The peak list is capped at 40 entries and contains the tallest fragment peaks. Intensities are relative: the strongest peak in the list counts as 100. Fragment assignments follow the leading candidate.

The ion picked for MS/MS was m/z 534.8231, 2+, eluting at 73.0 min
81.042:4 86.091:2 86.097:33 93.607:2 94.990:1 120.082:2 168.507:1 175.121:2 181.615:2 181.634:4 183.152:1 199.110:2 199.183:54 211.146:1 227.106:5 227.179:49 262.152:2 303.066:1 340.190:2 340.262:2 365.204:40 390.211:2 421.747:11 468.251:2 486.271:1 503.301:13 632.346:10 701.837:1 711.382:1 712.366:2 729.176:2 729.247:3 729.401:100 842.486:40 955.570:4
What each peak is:
imm(L/I): 86.097
y1+: 175.121
internal-LP-CO: 183.152
internal-PE-CO: 199.110
a2+: 199.183
internal-LP: 211.146
internal-PE: 227.106
b2+: 227.179
y2+: 262.152
internal-LPE: 340.190
b3+: 340.262
y6++: 365.204
y3+: 390.211
y7++: 421.747
internal-PELQ: 468.251
y4-NH3+: 486.271
y4+: 503.301
y5+: 632.346
y6-H2O+: 711.382
y6-NH3+: 712.366
y6+: 729.401
y7+: 842.486
y8+: 955.570
Putative peptide: IILPELQSR - high
PTMs: none; Elemental formula: C48H85N13O14; Theoretical neutral mass: 1067.6339 Da; Intensity explained: 94%; Bond coverage: 8 of 8; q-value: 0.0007; Residues whose order the peaks leave open: none

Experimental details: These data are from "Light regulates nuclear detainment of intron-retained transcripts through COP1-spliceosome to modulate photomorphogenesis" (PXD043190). The origin of the sample is Arabidopsis thaliana. Conditions of this sample: genotype: DCS2 overexpression (YFP tag); treatment: immunoprecipitation bait DCS2 (YFP tag). Proteolysis was carried out with trypsin. These are HCD spectra acquired on Orbitrap Fusion.